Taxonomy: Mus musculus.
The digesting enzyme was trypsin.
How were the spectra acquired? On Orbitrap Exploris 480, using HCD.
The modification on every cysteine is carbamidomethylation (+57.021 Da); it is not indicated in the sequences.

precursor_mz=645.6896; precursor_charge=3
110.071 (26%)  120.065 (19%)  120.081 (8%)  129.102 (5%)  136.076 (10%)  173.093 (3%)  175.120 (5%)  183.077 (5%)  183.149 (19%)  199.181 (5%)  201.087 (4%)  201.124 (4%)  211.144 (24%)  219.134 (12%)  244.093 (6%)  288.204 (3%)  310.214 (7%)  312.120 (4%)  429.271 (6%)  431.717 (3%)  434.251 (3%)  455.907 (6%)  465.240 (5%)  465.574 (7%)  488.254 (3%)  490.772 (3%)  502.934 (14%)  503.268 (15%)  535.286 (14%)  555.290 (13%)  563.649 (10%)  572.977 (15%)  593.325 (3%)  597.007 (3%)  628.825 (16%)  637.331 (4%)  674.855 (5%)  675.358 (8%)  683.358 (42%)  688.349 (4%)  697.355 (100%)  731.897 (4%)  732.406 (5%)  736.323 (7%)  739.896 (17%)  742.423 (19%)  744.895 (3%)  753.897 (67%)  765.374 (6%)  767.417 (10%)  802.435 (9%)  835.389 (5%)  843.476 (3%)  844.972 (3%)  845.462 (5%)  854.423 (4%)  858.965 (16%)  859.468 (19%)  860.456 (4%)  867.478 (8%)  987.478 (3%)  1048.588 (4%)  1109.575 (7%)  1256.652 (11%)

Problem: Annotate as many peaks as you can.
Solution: 110.071 = immonium H, 120.065 = y1, 120.081 = immonium F, 175.120 = b3-H2O++, 183.149 = internal PL-CO, 201.124 = y2-H2O, 211.144 = internal PL, 219.134 = y2, 310.214 = internal PLV, 429.271 = y4, 490.772 = b8++, 555.290 = b9++, 628.825 = b10++, 688.349 = b11-H2O++, 697.355 = b11++, 742.423 = b6, 744.895 = b12-H2O++, 753.897 = b12++, 843.476 = b7, 858.965 = b14++, 859.468 = b14++ M+1, 1109.575 = b9, 1256.652 = b10

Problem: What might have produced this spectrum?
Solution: RPLIFDTHEFHIPLVT
Conf.: very strong
Other contenders: none in contention

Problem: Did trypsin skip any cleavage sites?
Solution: None.

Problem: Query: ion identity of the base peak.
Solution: m/z 697.355 is b11++: the first 11 residues (RPLIFDTHEFH), charge 2+.

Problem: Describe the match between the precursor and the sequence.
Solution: The m/z should be 645.6877 in theory, so the error is +2.9 ppm.

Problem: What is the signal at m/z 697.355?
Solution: That peak, m/z 697.355, is b11++: the first 11 residues (RPLIFDTHEFH), charge 2+.